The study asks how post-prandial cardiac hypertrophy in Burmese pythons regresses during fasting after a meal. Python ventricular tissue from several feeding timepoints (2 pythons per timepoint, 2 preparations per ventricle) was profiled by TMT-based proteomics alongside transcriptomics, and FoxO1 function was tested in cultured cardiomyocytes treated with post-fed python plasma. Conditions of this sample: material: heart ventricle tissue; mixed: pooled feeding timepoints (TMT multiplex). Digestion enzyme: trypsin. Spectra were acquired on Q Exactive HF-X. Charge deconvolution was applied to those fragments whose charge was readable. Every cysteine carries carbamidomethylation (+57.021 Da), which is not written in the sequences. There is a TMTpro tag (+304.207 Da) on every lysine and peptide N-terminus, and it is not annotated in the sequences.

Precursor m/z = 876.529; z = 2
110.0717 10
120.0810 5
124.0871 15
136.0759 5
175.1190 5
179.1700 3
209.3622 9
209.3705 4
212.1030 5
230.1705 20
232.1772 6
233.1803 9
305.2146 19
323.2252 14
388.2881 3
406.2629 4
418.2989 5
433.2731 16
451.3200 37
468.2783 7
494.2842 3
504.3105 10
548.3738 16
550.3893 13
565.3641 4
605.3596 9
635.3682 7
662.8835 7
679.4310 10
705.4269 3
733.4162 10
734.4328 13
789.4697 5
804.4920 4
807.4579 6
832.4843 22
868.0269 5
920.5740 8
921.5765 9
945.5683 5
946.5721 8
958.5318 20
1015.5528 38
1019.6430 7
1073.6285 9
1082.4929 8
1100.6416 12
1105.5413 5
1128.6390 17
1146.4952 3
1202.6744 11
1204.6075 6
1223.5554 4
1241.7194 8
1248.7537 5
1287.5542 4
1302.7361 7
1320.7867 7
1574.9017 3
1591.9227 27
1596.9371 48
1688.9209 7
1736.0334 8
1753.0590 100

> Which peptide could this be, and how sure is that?
1. QATQVLQEVK, probability 0.99

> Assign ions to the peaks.
intact tag (305.2146) | b1 (433.2731) | y1 (451.3200) | b2 (504.3105) | y2 (550.3893) | b3 (605.3596) | y3 (679.4310) | a4 (705.4269) | b4 (733.4162) | a5 (804.4920) | b5 (832.4843) | y5 (920.5740) | y5 M+1 (921.5765) | b6 (945.5683) | y6 (1019.6430) | b7 (1073.6285) | b8 (1202.6744) | y8 (1248.7537)

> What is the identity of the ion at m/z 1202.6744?
The ion b8 gives the peak at m/z 1202.6744; it corresponds to the first 8 residues (QATQVLQE), charge 1+.

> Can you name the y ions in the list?
y1, y2, y3, y5, y6 and y8.

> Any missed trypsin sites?
It has none.